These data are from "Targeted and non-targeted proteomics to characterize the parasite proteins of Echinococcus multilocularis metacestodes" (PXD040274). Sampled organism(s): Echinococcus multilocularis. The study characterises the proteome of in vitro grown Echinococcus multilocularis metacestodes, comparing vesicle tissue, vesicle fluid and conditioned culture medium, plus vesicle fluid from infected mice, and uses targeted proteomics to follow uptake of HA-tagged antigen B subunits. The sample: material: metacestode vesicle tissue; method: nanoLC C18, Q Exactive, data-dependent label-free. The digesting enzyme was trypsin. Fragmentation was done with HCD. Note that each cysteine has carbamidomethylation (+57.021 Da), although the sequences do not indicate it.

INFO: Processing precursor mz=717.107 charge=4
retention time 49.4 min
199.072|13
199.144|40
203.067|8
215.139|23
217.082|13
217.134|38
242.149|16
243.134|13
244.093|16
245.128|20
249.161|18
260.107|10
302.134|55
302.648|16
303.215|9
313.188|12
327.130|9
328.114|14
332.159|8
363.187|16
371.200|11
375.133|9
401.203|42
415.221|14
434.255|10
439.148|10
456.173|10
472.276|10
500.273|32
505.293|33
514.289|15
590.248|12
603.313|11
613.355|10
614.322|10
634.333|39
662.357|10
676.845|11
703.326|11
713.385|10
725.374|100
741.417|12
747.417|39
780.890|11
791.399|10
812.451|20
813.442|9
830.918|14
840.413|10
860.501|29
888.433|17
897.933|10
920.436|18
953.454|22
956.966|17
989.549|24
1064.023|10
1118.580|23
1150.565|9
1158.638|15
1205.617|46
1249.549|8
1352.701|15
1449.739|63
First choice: VVSDVIQAMQDTEPFSEELLEAMKR 99%
Modified residues: none | Cleavages seen: 19 of 24 | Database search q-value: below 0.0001 | Source protein: Guanine nucleotide binding protein G protein (EmuJ_001157600, A0A068YG44) | Protein positions: 107-131 | Measured neutral mass: 2864.399 Da | Residues the ladder does not order: S3-D4, M9-Q10, T12-E13, K24-R25
Peak labels: 303.22 (y2), 434.26 (y3), 505.29 (y4), 634.33 (y5), 747.42 (y6), 860.50 (y7), 989.55 (y8), 1118.58 (y9), 1205.62 (y10), 603.31 (y10^2+), 1352.70 (y11), 676.85 (y11^2+), 1449.74 (y12), 725.37 (y12^2+), 840.41 (y14^2+), 897.93 (y15^2+), 199.14 (b2), 401.20 (b4), 500.27 (b5), 613.36 (b6), 741.42 (b7), 812.45 (b8), 780.89 (y13-H2O^2+), 953.45 (y16-NH3^2+), 472.28 (a5), 199.07 (int(DT-H2O)), 203.07 (int(SD)), 215.14 (int(EL-CO)), 217.08 (int(DT)), 217.13 (int(PF-CO)), 242.15 (int(IQ)), 243.13 (int(EL)), 244.09 (int(QD)), 245.13 (int(PF)), 260.11 (int(MQ)), 302.13 (int(VSD)), 313.19 (int(IQA)), 332.16 (int(PFS)), 375.13 (int(MQD)), 415.22 (int(SDVI)), 590.25 (int(PFSEE)), 703.33 (int(PFSEEL))